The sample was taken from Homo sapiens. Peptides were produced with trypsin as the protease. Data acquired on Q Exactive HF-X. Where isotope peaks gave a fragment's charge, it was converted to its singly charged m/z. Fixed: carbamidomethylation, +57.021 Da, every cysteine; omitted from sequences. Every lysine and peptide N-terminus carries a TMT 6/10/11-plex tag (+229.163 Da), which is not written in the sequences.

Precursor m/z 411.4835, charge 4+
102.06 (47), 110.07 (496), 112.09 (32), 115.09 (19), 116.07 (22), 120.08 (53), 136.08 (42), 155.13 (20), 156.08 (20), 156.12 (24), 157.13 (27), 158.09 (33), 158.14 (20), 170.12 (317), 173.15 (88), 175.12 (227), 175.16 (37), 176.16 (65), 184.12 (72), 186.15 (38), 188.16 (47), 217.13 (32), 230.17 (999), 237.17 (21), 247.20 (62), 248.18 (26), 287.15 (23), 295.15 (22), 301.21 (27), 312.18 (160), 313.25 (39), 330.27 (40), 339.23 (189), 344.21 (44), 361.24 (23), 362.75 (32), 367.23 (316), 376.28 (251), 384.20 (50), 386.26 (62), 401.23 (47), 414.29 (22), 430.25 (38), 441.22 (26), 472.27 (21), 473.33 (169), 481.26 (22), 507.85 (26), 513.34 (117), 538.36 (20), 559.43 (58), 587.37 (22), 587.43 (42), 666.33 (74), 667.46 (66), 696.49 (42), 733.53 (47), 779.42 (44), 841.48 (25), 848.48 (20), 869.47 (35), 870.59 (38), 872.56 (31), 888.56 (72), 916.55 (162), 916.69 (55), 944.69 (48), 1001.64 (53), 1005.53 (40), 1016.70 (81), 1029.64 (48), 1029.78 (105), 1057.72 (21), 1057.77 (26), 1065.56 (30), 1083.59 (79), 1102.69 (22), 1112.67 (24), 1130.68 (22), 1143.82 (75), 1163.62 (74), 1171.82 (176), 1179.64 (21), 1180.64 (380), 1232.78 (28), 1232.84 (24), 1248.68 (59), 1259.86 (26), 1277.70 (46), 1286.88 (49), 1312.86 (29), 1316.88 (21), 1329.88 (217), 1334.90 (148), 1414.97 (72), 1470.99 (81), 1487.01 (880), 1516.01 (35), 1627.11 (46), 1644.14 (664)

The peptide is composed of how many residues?
11 residues long.

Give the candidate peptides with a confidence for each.
1. HPPFRLPQEHR [0.99]

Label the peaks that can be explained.
175.12: y_1, 312.18: y_2, 441.22: y_3, 666.33: y_5, 779.42: y_6, 1179.64: y_9, 367.23: b_1, 184.12: b_1 2+, 158.09: y_1-NH3, 295.15: y_2-NH3, 1065.56: y_8-NH3, 339.23: a_1, 102.06: immonium E, 110.07: immonium H, 112.09: immonium R-NH3, 120.08: immonium F, 230.17: intact tag

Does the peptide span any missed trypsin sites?
Uncut after R5; total 1.

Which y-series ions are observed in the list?
y1, y2, y3, y5, y6 and y9.

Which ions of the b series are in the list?
b1.